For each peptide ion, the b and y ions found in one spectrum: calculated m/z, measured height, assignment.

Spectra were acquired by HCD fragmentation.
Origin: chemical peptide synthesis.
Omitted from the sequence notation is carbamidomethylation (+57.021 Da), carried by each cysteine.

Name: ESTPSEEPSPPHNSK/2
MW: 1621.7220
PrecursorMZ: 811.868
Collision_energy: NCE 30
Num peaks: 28
147.113 2 y_1
217.082 6 b_2
234.145 7 y_2
318.130 3 b_3
348.188 10 y_3
415.182 5 b_4
432.222 3 y_8^2
485.247 6 y_4
561.265 1 y_10^2
582.299 10 y_5
604.781 5 y_11^2
631.257 2 b_6
653.307 100 y_12^2
679.352 69 y_6
703.831 21 y_13^2
738.815 1 b_14^2
747.347 1 y_14^2
760.300 4 b_7
766.384 10 y_7
863.437 85 y_8
944.384 3 b_9
992.480 16 y_9
1121.522 9 y_10
1208.554 12 y_11
1275.549 2 b_12
1305.607 33 y_12
1389.592 2 b_13
1406.655 1 y_13

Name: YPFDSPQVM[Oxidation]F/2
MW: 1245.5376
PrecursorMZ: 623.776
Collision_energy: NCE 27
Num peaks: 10
166.086 100 y_1
261.123 6 b_2
313.122 60 y_2
412.190 14 y_3
610.251 11 b_5
637.301 8 y_5
724.333 17 y_6
835.362 70 b_7
934.430 68 b_8
1081.466 24 b_9

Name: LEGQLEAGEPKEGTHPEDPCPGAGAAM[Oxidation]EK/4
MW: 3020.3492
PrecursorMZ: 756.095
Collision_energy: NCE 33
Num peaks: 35
147.113 8 y_1
243.134 100 b_2
276.155 8 y_2
283.136 6 y_5^2
300.155 13 b_3
423.191 8 y_3
424.203 54 y_9^2
428.214 21 b_4
494.228 13 y_4
504.218 4 y_10^2
541.298 3 b_5
552.744 12 y_11^2
565.265 9 y_5
622.286 41 y_6
693.324 19 y_7
698.979 3 y_20^3
723.305 23 y_14^2
750.345 29 y_8
784.679 5 y_23^3
827.693 9 y_24^3
847.398 82 y_9
865.388 16 y_25^3
870.869 3 y_17^2
927.081 25 y_27^3
959.445 8 b_18^2
970.096 7 y_28^3
1007.428 8 y_10
1047.965 23 y_20^2
1087.987 8 b_20^2
1104.481 38 y_11
1140.997 7 y_22^2
1176.515 9 y_23^2
1219.508 6 y_12
1241.036 4 y_24^2
1445.604 10 y_14

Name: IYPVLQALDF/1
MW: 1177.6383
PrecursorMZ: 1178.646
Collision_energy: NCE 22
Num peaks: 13
277.155 2 b_2
374.207 3 b_3
465.234 2 y_4
473.276 10 b_4
586.360 19 b_5
593.293 18 y_5
706.377 19 y_6
714.419 42 b_6
785.456 69 b_7
898.540 79 b_8
902.498 100 y_8
1013.567 46 b_9
1065.562 5 y_9

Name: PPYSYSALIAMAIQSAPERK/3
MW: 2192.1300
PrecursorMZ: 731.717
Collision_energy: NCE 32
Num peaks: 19
147.113 46 y_1
195.113 12 b_2
303.214 13 y_2
358.176 16 b_3
529.309 58 y_4
600.346 47 y_5
601.322 19 y_11^2
687.378 97 y_6
766.341 29 b_7
815.437 100 y_7
879.425 75 b_8
918.488 17 y_17^2
928.521 46 y_8
992.509 40 b_9
999.558 43 y_9
1063.546 57 b_10
1130.599 16 y_10
1201.636 20 y_11
1265.623 21 b_12